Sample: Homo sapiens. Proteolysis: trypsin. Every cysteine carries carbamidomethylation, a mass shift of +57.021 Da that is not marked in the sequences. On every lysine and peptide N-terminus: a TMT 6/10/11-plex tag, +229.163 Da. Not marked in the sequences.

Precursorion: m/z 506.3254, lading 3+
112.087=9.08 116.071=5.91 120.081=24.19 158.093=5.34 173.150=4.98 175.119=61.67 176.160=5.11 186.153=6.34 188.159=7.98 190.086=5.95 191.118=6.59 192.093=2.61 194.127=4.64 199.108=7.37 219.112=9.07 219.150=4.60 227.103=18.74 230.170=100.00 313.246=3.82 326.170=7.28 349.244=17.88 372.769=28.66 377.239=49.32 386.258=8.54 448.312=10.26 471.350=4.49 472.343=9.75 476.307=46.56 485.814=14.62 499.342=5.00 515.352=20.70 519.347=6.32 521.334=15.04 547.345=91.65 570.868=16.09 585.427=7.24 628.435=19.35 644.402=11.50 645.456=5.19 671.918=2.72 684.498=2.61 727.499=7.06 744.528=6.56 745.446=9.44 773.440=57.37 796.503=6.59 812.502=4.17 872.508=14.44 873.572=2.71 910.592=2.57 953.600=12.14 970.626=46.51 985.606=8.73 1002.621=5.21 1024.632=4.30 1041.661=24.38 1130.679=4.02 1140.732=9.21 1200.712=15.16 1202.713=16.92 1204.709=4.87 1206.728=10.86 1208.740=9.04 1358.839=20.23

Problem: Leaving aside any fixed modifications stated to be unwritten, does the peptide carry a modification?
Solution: None.

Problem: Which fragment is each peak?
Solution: 230.17: cleaved tag, 547.35: b3, 175.12: y1, 773.44: b5, 377.24: b1, 476.31: b2, 970.63: y6, 372.77: y4^2, 1041.66: y7, 120.08: imm(F), 515.35: y2-NH3, 628.44: y3-NH3, 227.10: internal-PE, 349.24: a1, 570.87: y8^2, 521.33: y7^2, 485.81: y6^2, 872.51: b6, 953.60: y6-NH3, 644.40: b4, 448.31: a2, 745.45: a5, 1140.73: y8, 112.09: imm(R-NH3), 199.11: internal-PE-CO, 326.17: internal-PEV, 727.50: y4-NH3, 744.53: y4, 519.35: a3, 158.09: y1-NH3, 645.46: y3, 471.35: internal-LK, 1024.63: y7-NH3, 873.57: y5

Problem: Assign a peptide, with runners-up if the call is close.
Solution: FVAPEVLKR
Posterior probability: 0.99

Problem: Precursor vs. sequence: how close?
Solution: Expected m/z 506.3254; deviation +0.1 ppm.